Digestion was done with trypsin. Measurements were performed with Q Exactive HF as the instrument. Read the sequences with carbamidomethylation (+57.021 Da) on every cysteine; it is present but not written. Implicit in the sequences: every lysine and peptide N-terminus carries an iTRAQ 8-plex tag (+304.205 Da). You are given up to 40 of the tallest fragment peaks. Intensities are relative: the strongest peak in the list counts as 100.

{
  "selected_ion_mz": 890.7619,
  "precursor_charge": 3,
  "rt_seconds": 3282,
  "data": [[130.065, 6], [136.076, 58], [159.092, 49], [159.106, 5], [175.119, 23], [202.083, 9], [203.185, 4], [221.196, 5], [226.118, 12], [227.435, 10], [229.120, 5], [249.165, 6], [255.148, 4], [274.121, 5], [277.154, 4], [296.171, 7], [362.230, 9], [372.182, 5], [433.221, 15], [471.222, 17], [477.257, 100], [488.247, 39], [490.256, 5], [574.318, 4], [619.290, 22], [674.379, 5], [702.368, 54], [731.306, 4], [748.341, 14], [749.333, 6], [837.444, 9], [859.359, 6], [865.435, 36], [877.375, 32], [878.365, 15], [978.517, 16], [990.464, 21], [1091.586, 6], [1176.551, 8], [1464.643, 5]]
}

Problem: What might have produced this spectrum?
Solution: GDPQYLLDSNSWIEEMPSER
Match confidence: 0.99

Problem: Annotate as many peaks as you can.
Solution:
477.257 → b2
136.076 → imm Y
702.368 → b4
159.092 → imm W
488.247 → y4
865.435 → b5
877.375 → y7
175.119 → y1
619.290 → y5
990.464 → y8
471.222 → y4-NH3
978.517 → b6
748.341 → y6
226.118 → int. PQ
202.083 → int. SN
837.444 → a5
362.230 → b1
1176.551 → y9
859.359 → y7-H2O
1091.586 → b7
274.121 → int. SW
674.379 → a4
229.120 → int. LD
1464.643 → y12
277.154 → int. YL
574.318 → b3
731.306 → y6-NH3